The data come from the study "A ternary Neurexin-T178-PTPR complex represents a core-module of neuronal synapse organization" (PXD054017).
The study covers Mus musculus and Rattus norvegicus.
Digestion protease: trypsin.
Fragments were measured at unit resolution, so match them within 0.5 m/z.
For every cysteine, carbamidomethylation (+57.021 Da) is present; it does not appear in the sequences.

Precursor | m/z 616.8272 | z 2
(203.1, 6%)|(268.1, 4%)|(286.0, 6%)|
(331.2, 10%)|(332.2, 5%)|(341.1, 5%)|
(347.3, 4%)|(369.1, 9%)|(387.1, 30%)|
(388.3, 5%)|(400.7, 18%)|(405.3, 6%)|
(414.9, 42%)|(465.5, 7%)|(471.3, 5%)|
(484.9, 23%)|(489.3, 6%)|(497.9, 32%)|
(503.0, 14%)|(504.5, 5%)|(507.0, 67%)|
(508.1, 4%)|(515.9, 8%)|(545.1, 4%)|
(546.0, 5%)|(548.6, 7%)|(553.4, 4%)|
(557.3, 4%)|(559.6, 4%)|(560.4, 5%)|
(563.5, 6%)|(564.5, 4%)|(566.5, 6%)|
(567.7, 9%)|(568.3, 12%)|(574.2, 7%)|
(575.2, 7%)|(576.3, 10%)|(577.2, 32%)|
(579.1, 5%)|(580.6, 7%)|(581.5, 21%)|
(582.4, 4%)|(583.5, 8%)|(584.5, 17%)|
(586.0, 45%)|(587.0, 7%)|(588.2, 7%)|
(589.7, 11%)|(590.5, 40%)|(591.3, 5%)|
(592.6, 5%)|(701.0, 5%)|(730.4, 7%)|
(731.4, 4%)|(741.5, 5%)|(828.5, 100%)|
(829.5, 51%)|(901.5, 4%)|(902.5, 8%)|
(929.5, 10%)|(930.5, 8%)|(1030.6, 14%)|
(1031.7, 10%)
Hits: {"TTTTPEVKAT[Formyl]R": "50%", "TTTTPEVK[Formyl]ATR": "35%"}
Observed mass: 1231.640 Da
Peaks accounted for, assuming the first: 203.1 b2, 387.1 b4-H2O, 388.3 b4-H2O iso1, 405.3 b4, 414.9 y7²⁺, 507.0 y9-H2O²⁺, 515.9 y9²⁺, 566.5 y10²⁺, 730.4 b7, 828.5 y7, 829.5 y7 iso1, 901.5 a9, 929.5 y8 or b9, 1030.6 y9, 1031.7 y9 iso1